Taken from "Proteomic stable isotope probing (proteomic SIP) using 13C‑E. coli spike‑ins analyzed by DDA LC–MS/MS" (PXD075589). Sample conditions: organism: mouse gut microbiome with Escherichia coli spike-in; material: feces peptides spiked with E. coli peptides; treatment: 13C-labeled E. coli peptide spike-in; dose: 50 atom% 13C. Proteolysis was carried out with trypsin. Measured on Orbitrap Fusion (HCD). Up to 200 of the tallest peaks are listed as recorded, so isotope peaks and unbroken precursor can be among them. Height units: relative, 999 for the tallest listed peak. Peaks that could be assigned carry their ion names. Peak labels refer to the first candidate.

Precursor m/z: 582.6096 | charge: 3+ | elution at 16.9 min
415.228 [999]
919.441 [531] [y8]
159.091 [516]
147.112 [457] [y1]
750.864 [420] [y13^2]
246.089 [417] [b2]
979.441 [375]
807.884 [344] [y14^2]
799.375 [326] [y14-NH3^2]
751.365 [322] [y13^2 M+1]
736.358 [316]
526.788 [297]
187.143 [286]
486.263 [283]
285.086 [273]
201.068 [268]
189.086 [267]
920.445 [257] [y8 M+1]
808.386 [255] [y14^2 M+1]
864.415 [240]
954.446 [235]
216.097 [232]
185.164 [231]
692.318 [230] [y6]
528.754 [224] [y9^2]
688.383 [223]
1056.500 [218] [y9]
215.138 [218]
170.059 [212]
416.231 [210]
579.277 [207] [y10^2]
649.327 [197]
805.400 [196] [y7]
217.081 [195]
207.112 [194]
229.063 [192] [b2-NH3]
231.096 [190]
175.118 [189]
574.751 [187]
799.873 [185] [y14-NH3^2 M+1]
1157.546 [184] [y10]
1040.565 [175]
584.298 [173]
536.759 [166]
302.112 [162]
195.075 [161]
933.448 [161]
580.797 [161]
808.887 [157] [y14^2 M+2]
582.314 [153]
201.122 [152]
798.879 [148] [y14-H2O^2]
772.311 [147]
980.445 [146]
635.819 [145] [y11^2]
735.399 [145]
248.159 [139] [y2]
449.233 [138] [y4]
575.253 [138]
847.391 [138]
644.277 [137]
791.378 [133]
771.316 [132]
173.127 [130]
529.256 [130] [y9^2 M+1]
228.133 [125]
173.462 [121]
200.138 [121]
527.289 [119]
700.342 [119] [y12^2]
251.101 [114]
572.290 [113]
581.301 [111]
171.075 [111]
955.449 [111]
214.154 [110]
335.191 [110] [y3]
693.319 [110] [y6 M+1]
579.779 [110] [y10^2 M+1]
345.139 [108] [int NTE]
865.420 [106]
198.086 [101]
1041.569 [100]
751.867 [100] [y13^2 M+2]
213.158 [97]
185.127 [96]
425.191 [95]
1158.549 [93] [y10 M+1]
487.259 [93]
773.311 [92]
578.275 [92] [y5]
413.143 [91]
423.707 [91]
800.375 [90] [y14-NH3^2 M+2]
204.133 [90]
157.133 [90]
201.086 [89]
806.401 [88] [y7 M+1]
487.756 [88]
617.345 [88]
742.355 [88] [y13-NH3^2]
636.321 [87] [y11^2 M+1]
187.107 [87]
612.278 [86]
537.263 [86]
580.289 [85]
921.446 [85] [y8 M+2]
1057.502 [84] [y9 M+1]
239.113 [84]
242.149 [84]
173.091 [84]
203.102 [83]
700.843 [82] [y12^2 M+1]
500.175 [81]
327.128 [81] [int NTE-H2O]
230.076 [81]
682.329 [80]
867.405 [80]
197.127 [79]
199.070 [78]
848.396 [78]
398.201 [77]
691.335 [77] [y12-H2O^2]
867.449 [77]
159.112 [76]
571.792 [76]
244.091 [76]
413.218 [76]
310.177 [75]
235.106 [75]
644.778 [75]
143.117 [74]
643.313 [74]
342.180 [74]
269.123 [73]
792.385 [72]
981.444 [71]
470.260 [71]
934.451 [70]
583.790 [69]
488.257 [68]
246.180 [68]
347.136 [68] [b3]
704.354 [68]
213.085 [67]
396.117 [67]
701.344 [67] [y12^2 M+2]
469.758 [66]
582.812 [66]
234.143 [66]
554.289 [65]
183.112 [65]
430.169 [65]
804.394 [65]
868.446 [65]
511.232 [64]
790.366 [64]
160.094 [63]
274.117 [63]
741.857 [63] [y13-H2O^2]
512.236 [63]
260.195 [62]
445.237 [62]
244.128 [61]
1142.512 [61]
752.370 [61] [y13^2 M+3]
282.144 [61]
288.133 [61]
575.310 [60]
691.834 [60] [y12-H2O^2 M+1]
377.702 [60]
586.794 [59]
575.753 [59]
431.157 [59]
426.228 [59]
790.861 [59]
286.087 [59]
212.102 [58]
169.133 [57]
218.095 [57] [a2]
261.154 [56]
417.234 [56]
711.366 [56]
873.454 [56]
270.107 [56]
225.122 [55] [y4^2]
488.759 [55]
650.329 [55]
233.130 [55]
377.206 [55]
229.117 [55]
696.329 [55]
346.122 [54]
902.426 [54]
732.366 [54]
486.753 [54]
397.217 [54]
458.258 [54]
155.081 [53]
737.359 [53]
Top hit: MNTEITHNLNENSTK
Match probability: 99%
Calculated mass: 1744.8050 Da | Mass error: +1.1 ppm | Explained intensity: 31% | Backbone bonds with an ion: 14 of 14 | Neutral mass: 1744.807 Da | Order taken from the database: none